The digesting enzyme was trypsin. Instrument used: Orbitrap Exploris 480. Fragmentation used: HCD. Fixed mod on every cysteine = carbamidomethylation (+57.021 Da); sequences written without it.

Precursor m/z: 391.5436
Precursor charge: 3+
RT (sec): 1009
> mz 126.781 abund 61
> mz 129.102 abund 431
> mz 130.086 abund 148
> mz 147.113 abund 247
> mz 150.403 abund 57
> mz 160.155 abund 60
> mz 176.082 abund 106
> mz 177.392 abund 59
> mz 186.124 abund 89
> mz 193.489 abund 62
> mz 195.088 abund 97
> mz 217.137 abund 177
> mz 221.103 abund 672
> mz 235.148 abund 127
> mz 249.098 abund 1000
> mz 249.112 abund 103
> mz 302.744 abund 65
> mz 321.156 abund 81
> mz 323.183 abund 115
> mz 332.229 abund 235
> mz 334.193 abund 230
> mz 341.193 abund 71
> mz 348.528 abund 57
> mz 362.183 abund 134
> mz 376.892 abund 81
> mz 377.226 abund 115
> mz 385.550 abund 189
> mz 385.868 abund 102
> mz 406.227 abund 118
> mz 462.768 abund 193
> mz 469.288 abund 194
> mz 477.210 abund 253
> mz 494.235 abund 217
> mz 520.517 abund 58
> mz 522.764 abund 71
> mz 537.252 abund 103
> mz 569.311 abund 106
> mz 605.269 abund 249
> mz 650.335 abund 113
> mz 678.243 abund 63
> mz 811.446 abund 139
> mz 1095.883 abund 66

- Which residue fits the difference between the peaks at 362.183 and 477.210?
  The spacing comes out at 115.027. That corresponds to aspartate (D), residue mass 115.027.

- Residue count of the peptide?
  It has 10 residues.

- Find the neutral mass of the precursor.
  First m/z − 1.00728, then × 3: 1171.609 Da.

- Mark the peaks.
  129.102 (y1-H2O); 130.086 (y1-NH3); 147.113 (y1); 186.124 (int. GK); 195.088 (int. HG); 221.103 (a2); 235.148 (y4²⁺); 249.098 (b2); 323.183 (int. HGK); 332.229 (y3); 362.183 (b3); 385.868 (p-NH3³⁺); 406.227 (y7²⁺); 462.768 (y8²⁺); 469.288 (y4); 477.210 (b4); 494.235 (int. HIDQ); 605.269 (b5); 811.446 (y7)

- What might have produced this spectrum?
  [-17.0265]-QHIDQVHGKK
Match confidence: 99%

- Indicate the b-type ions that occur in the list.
  b2, b3, b4 and b5.

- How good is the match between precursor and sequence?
  The error is -0.7 ppm relative to the theoretical m/z of 391.5439.

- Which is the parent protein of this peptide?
  PR domain zinc finger protein 5-like (LOC113505466, A0A7E5WT64), residues 324 to 333.

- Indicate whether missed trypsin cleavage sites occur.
  1 found, after K9.